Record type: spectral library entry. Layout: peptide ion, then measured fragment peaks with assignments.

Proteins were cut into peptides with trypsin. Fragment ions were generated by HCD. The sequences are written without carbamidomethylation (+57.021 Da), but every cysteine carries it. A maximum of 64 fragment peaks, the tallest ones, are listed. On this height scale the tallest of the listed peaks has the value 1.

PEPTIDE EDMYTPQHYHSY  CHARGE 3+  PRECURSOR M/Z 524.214
[933.454,0.33]
[931.405,0.83] y7
[917.432,0.28]
[846.441,0.19]
[789.379,0.63]
[776.572,0.15]
[759.405,0.54]
[739.305,0.21]
[730.328,0.16]
[706.299,0.30] y5
[666.284,0.27]
[663.314,0.17]
[662.355,0.22]
[644.227,0.60]
[591.312,0.50]
[569.239,0.18] y4
[516.731,0.37] y8++
[507.223,0.33]
[466.207,1.00] y7++
[457.705,0.17]
[457.197,0.46] y7-H2O++
[447.212,0.17]
[445.775,0.17]
[435.202,0.37]
[415.723,0.16]
[406.172,0.21] y3
[388.165,0.21] y3-H2O
[382.678,0.16]
[380.210,0.38]
[377.179,0.17]
[375.670,0.30]
[365.163,0.15]
[360.190,0.19]
[310.158,0.25]
[301.130,0.32]
[270.146,0.20]
[269.114,0.53] y2
[267.119,0.42]
[265.118,0.53]
[264.099,0.16]
[262.151,0.53]
[261.161,0.13]
[247.105,0.33]
[245.078,0.26] b2
[238.121,0.27]
[237.124,0.69]
[227.067,0.20] b2-H2O
[226.120,0.28]
[219.080,0.16]
[204.135,0.15]
[201.123,0.30]
[199.072,0.48]
[192.103,0.36]
[190.083,0.33]
[183.113,0.15]
[182.082,0.22] y1
[181.062,0.42]
[175.119,0.34]
[173.129,0.16]
[173.092,0.16]
[173.056,0.30]
[169.097,0.15]
[157.097,0.16]
[152.316,0.12]
Confidence: 0.99

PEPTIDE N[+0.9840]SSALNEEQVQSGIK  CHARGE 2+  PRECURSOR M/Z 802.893
[1245.636,0.22]
[1244.665,0.30]
[1227.635,0.07] y11-NH3
[1157.586,0.08]
[1131.565,1.00] y10
[1114.539,0.21] y10-NH3
[1113.567,0.07]
[1052.443,0.11]
[1035.383,0.07]
[1018.521,0.17]
[1017.543,0.47]
[1000.490,0.07] y9-NH3
[999.511,0.08] y9-H2O
[888.481,0.45] y8
[759.437,0.28] y7
[717.317,0.08]
[694.326,0.08]
[631.378,0.27] y6
[532.310,0.29] y5
[515.284,0.27] y5-NH3
[474.222,0.15] b5
[446.227,0.18] a5
[404.251,0.33] y4
[361.137,0.18] b4
[343.125,0.50] b4-H2O
[333.139,0.08] a4
[325.112,0.10]
[317.220,0.12] y3
[312.510,0.06]
[272.089,0.37] b3-H2O
[261.157,0.12]
[260.196,0.06] y2
[258.110,0.06] int EQ
[254.078,0.19]
[244.096,0.09]
[238.083,0.08]
[228.135,0.08] int LN
[216.100,0.07] int QS
[210.026,0.10]
[203.066,0.08] b2
[175.072,0.09] a2
[164.607,0.06]
[159.078,0.07] int SA
[157.061,0.16]
Confidence: 0.99

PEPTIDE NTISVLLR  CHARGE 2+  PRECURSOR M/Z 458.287
[811.504,0.10]
[737.459,0.05]
[700.472,0.58] y6
[638.355,0.05]
[624.373,0.05]
[591.353,0.09]
[587.389,1.00] y5
[525.267,0.06]
[500.359,0.10] y4
[496.258,0.06]
[440.215,0.07]
[426.770,0.06]
[412.220,0.09]
[401.290,0.11] y3
[375.187,0.04]
[347.227,0.04]
[345.140,0.20]
[329.183,0.04] b3
[327.130,0.59]
[324.147,0.17]
[317.144,0.05]
[312.156,0.09] b3-NH3
[311.173,0.09] b3-H2O
[309.120,0.10]
[300.193,0.05] int ISV
[299.134,0.09]
[297.193,0.06]
[296.152,0.12]
[288.205,0.05] y2
[284.160,0.05]
[283.177,0.05]
[271.176,0.04] y2-NH3
[254.151,0.04]
[244.092,0.14]
[237.124,0.08]
[230.115,0.07]
[229.117,0.05]
[225.124,0.05]
[216.098,0.27] b2
[215.139,0.16]
[212.105,0.04]
[201.124,0.05]
[199.181,0.10]
[198.087,0.15] b2-H2O
[197.129,0.21]
[188.103,0.34] a2
[187.145,0.16]
[187.071,0.29]
[175.119,0.18] y1
[171.076,0.14]
[170.093,0.04]
[169.134,0.05]
[159.092,0.06]
[159.077,0.16]
[147.113,0.17]
[143.081,0.13]
[141.066,0.05]
[136.076,0.16]
[130.087,0.11]
[129.102,0.24]
[129.066,0.12]
[120.081,0.25]
[110.071,0.36]
[102.055,0.09]
Confidence: 0.99

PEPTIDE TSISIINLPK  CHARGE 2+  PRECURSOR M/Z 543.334
[897.578,0.20] y8
[793.452,0.19]
[784.491,1.00] y7
[697.465,0.26] y6
[680.359,0.14]
[659.351,0.21]
[655.399,0.09]
[637.338,0.16]
[584.379,0.38] y5
[563.220,0.10]
[541.337,0.15]
[522.289,0.10]
[513.250,0.12]
[492.243,0.10]
[471.296,0.14] y4
[448.197,0.14]
[446.260,0.26]
[428.253,0.32] int SIIN
[371.195,0.14] b4-H2O
[357.250,0.10] y3
[341.219,0.23] int IIN
[312.177,0.13]
[295.110,0.12]
[293.114,0.12]
[286.140,0.11]
[284.163,0.25] b3-H2O
[267.117,0.32]
[262.140,0.26]
[251.121,0.12]
[244.166,0.51] y2
[244.132,0.12]
[235.108,0.42]
[229.155,0.12]
[228.135,0.20]
[201.124,0.22]
[200.477,0.10]
[200.140,0.13]
[199.182,0.15]
[189.088,0.48] b2
[185.165,0.10]
[175.120,0.14]
[173.129,0.45]
[171.112,0.11]
[161.093,0.49] a2
[147.113,0.43] y1
[143.118,0.15]
[143.081,0.18]
[136.076,0.78]
[130.087,0.20] y1-NH3
[129.103,0.63] y1-H2O
[120.081,0.90]
[116.071,0.15]
[114.673,0.10]
Confidence: 0.99

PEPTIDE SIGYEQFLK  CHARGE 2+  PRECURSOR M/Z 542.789
[884.453,0.47] y7
[869.433,0.03]
[858.493,0.05]
[833.492,0.03]
[738.374,0.02]
[664.365,0.05] y5
[663.370,0.02]
[625.258,0.04]
[554.668,0.02]
[535.331,0.04] y4
[523.224,0.02]
[486.219,0.03]
[407.268,0.05] y3
[373.281,0.05]
[350.139,0.03]
[288.208,0.02]
[284.196,0.14]
[261.158,0.03]
[260.198,0.11] y2
[258.110,0.03] int EQ
[249.160,0.02]
[244.165,0.07]
[242.188,0.03] y2-H2O
[217.136,0.02]
[215.140,0.06]
[201.123,0.14] b2
[199.181,0.09]
[197.130,0.02]
[193.097,0.05]
[187.145,0.13]
[185.164,0.02]
[175.119,0.03]
[173.129,1.00] a2
[171.115,0.03] int IG
[150.284,0.02]
[147.113,0.17] y1
[143.118,0.03] int IG-CO
[136.076,0.34] immonium Y
[134.995,0.02]
[130.087,0.07] y1-NH3
[129.102,0.16] y1-H2O
[120.081,0.12] immonium F
Confidence: 0.99